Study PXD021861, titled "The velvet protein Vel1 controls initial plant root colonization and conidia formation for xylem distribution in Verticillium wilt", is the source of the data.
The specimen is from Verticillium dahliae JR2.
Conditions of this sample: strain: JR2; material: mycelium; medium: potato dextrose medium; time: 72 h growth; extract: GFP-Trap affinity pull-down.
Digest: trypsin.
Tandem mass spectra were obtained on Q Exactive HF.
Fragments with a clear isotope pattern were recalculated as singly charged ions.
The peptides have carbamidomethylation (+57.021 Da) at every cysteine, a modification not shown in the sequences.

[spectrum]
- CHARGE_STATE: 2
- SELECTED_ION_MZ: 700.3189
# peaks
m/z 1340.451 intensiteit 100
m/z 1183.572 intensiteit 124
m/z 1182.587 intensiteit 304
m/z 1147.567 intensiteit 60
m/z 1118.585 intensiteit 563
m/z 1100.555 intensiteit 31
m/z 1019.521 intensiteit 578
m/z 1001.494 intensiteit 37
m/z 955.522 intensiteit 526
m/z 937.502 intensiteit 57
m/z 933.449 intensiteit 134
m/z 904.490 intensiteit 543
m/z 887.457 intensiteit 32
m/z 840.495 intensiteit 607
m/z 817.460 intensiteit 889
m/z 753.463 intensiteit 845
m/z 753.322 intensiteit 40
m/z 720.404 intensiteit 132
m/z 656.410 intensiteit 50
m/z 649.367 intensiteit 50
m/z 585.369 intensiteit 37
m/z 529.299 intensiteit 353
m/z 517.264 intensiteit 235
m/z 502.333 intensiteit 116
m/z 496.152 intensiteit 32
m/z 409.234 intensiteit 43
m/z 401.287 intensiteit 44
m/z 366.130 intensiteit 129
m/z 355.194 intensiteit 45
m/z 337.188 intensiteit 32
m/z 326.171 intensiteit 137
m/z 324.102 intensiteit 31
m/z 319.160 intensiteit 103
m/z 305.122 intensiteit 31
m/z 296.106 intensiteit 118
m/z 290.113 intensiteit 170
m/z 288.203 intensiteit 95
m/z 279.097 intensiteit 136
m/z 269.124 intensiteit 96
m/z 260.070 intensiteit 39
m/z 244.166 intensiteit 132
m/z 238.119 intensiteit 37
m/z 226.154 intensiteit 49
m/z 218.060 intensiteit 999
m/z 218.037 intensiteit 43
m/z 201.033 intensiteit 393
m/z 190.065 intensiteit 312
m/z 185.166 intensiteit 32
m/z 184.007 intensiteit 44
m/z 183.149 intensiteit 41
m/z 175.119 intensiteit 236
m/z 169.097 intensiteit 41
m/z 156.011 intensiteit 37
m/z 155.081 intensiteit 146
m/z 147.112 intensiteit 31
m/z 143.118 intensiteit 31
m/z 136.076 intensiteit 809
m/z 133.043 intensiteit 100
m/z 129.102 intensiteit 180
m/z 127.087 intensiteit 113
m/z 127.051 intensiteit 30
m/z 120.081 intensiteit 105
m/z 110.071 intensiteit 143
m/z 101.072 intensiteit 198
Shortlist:
  GCYDSPAM[+15.9949]TLLR [99%]
Formula: C58H94N16O20S2
Error: -2.8 ppm
Intensity explained: 70%
Protein match: Argininosuccinate synthase (BJF96_g8571, A0A2J8D106)
Protein positions: 279-290
Species: Verticillium dahliae
Measured neutral mass: 1398.623 Da
Residues whose order the peaks leave open: G1-C2
Interpreted peaks:
mz,ion
133.043,C(cam) immonium
136.076,Y immonium
169.097,PA internal
175.119,y1
190.065,a2
218.060,b2
279.097,YD internal
288.203,y2
296.106,CY-CO internal
324.102,CY internal
366.130,YDS internal
401.287,y3
409.234,y7++
496.152,b4
502.333,y4
585.369,y5-CH4SO
649.367,y5
656.410,y6-CH4SO
720.404,y6
753.463,y7-CH4SO
817.460,y7
840.495,y8-CH4SO
904.490,y8
955.522,y9-CH4SO
1019.521,y9
1118.585,y10-CH4SO
1182.587,y10